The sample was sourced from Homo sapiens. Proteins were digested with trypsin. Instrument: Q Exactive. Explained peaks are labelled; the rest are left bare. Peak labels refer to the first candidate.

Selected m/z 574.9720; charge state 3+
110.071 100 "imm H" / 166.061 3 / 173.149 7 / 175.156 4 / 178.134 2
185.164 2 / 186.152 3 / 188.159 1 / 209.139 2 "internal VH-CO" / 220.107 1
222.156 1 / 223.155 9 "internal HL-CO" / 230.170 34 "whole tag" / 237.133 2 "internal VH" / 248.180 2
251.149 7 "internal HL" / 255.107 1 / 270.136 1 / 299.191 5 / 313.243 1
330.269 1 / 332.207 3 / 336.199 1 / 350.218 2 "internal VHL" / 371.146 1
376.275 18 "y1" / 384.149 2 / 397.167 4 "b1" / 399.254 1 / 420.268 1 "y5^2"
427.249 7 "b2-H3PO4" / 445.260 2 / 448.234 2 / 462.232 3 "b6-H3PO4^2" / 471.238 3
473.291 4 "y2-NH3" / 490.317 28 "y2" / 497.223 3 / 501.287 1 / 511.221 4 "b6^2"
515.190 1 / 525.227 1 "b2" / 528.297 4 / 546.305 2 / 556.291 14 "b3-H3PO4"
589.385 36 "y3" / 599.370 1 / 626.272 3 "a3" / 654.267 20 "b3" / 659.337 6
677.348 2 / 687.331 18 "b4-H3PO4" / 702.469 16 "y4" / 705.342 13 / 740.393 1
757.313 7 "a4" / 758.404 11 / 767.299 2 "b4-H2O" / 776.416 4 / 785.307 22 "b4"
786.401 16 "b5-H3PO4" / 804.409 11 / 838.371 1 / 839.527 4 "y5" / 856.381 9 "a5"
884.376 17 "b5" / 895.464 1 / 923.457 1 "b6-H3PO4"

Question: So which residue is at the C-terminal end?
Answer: K, lysine.

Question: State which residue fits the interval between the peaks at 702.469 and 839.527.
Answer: Taking the difference yields 137.058, in agreement with histidine (H), residue mass 137.059.

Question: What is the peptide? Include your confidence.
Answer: [TMT6plex]-S[Phospho]QEMVHLVNK[TMT6plex]
Assignment confidence: 99%